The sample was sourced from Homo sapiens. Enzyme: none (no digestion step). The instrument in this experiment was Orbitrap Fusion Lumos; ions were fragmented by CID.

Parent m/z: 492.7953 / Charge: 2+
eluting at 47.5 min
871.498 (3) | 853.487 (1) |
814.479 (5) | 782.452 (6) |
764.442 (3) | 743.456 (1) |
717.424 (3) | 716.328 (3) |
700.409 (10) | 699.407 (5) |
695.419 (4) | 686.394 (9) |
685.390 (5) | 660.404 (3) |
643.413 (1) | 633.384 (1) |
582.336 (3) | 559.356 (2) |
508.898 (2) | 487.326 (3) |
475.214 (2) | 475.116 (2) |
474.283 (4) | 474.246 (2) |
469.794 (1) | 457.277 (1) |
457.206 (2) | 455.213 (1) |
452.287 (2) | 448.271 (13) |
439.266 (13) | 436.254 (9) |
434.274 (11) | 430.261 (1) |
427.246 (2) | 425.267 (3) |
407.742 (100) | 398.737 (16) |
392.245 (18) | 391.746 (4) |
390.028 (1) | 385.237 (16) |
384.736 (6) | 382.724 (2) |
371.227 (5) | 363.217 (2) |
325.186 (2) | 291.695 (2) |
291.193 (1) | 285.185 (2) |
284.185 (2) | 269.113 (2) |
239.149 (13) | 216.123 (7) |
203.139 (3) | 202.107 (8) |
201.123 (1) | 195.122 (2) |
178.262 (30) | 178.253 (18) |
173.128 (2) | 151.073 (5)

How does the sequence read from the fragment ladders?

The precursor at m/z 492.7953, charge 2+, has a neutral mass of 983.576 Da.

For the y series, read from the C-terminus and start from water plus a proton (19.018):
y2 203.139: +184.121 = a gap that may be A + L/I (this step gives no order)
y? 559.356: +356.217 = an unresolved gap
y? 660.404: +101.048 = T
y? 717.424: +57.020 = G
y? 814.479: +97.055 = P
y? 871.498: +57.019 = G
From the last y ion to the whole peptide (MH+): 113.09 = L/I

The b ladder begins at 1.007 (a proton) and is read from the N-terminus:
b? 325.186: +324.179 = an unresolved gap
b? 582.336: +257.150 = a gap that may be E + K, or R + T (this step gives no order)
b? 695.419: +113.083 = L/I
b? 782.452: +87.033 = S
What remains between the final b ion and the whole peptide (MH+, less water)? 184.12 = a gap that may be A + L/I (this step gives no order)

From b 582.336, y 559.356 and the neutral mass: 156.10 = R

Partial sequence: LGPGTRLS[184.121]. L = Leu or Ile.

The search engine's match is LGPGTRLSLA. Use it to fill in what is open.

LA accounts for the 184.121 gap (calc. 184.121).
Its calculated mass is 983.576 Da, and the precursor gives 983.576.

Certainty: near certain, 99%
Peak assignments: 173.128: int(LS-CO); 201.123: int(LS); 203.139: y(2); 325.186: b(4); 382.724: b(8)-H2O++; 398.737: y(8)-H2O++; 407.742: y(8)++; 427.246: y(9)-H2O++; 436.254: y(9)++; 439.266: b(9)-H2O++; 448.271: b(9)++; 559.356: y(5); 582.336: b(6); 660.404: y(6); 695.419: b(7); 717.424: y(7); 764.442: b(8)-H2O; 782.452: b(8); 814.479: y(8); 853.487: y(9)-H2O; 871.498: y(9)